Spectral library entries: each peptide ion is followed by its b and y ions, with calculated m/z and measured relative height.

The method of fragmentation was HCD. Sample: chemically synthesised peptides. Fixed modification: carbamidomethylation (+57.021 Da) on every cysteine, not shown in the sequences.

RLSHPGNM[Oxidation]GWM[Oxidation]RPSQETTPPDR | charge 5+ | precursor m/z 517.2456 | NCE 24
    (175.119, 6) (y1)
    (242.629, 54) (y4++)
    (247.645, 1) (b4++)
    (293.153, 4) (y5++)
    (324.682, 1) (b6++)
    (384.850, 6) (b10+++)
    (387.199, 24) (y3)
    (455.222, 2) (b8++)
    (483.732, 5) (b9++)
    (484.251, 100) (y4)
    (485.896, 3) (b12+++)
    (494.283, 17) (b4)
    (518.247, 98) (b13+++)
    (547.258, 5) (b14+++)
    (576.772, 2) (b10++)
    (585.299, 17) (y5)
    (589.944, 24) (b15+++)
    (632.958, 38) (b16+++)
    (666.641, 25) (b17+++)
    (686.347, 6) (y6)
    (700.323, 6) (b18+++)

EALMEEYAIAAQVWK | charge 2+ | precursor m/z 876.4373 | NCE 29
    (147.113, 14) (y1)
    (201.087, 82) (b2)
    (314.171, 86) (b3)
    (333.192, 53) (y2)
    (432.261, 23) (y3)
    (445.212, 16) (b4)
    (560.319, 27) (y4)
    (574.254, 16) (b5)
    (631.356, 57) (y5)
    (702.393, 100) (y6)
    (815.477, 78) (y7)
    (866.360, 8) (b7)
    (886.515, 89) (y8)
    (937.397, 15) (b8)
    (1049.578, 100) (y9)
    (1121.518, 3) (b10)
    (1178.620, 78) (y10)
    (1307.663, 86) (y11)
    (1438.703, 47) (y12)

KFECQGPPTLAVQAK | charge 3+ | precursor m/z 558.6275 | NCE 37
    (147.113, 13) (y1)
    (218.150, 23) (y2)
    (276.171, 11) (b2)
    (346.208, 32) (y3)
    (347.155, 4) (b5++)
    (375.666, 20) (b6++)
    (405.213, 20) (b3)
    (414.253, 15) (y8++)
    (445.277, 53) (y4)
    (462.779, 20) (y9++)
    (516.314, 66) (y5)
    (565.244, 18) (b4)
    (629.398, 46) (y6)
    (693.302, 7) (b5)
    (730.446, 34) (y7)
    (750.324, 100) (b6)
    (827.499, 91) (y8)
    (847.377, 4) (b7)
    (924.551, 9) (y9)
    (1045.477, 8) (b9)

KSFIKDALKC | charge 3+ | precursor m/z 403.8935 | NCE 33
    (179.048, 100) (y1)
    (210.617, 1) (y3++)
    (216.134, 9) (b2)
    (246.136, 1) (y4++)
    (307.143, 66) (y2)
    (360.208, 3) (b6++)
    (363.203, 10) (b3)
    (367.697, 13) (y6++)
    (395.727, 1) (b7++)
    (420.228, 23) (y3)
    (424.239, 10) (y7++)
    (452.269, 1) (b8++)
    (476.287, 9) (b4)
    (491.265, 21) (y4)
    (497.773, 7) (y8++)
    (516.316, 1) (b9++)
    (541.289, 23) (y9++)
    (604.382, 2) (b5)
    (606.292, 37) (y5)
    (734.387, 22) (y6)
    (790.446, 1) (b7)
    (847.471, 8) (y7)
    (903.530, 3) (b8)

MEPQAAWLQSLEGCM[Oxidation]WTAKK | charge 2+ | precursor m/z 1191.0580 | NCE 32
    (147.113, 15) (y1)
    (261.090, 19) (b2)
    (275.208, 17) (y2)
    (346.245, 33) (y3)
    (447.293, 19) (y4)
    (486.202, 26) (b4)
    (557.239, 38) (b5)
    (628.276, 70) (b6)
    (633.372, 19) (y5)
    (814.355, 45) (b7)
    (927.439, 37) (b8)
    (940.438, 19) (y7)
    (948.461, 24) (y16++)
    (997.459, 49) (y8)
    (1061.016, 100) (y18++)
    (1126.502, 40) (y9)
    (1239.586, 28) (y10)
    (1326.618, 68) (y11)
    (1454.677, 62) (y12)
    (1567.761, 50) (y13)
    (1753.840, 30) (y14)
    (1824.877, 30) (y15)
    (1895.914, 18) (y16)

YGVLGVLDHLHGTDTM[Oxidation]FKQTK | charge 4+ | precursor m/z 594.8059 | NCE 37
    (147.113, 34) (y1)
    (221.092, 100) (b2)
    (248.160, 16) (y2)
    (320.160, 40) (b3)
    (376.219, 17) (y3)
    (421.228, 5) (b12+++)
    (450.236, 9) (y7++)
    (504.314, 23) (y4)
    (586.784, 7) (y10++)
    (589.334, 5) (b6)
    (596.630, 9) (y15+++)
    (648.660, 5) (y17+++)
    (651.382, 16) (y5)
    (655.314, 17) (y11++)
    (686.354, 6) (y18+++)
    (780.385, 15) (y13++)
    (837.899, 10) (y14++)
    (894.441, 16) (y15++)
    (899.466, 9) (y7)
    (972.486, 9) (y17++)
    (1172.562, 13) (y10)
    (1309.620, 13) (y11)

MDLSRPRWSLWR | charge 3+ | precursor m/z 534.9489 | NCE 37
    (175.119, 100) (y1)
    (247.075, 47) (b2)
    (360.159, 5) (b3)
    (361.198, 15) (y2)
    (428.727, 15) (b7++)
    (447.191, 2) (b4)
    (452.251, 2) (y6++)
    (474.282, 9) (y3)
    (500.777, 65) (y7++)
    (521.766, 2) (b8++)
    (561.314, 23) (y4)
    (565.282, 15) (b9++)
    (578.828, 4) (y8++)
    (603.292, 8) (b5)
    (621.824, 20) (b10++)
    (622.344, 20) (y9++)
    (678.886, 16) (y10++)
    (714.864, 11) (b11++)
    (736.399, 20) (y11++)
    (747.394, 35) (y5)
    (1000.548, 2) (y7)
    (1242.641, 2) (b10)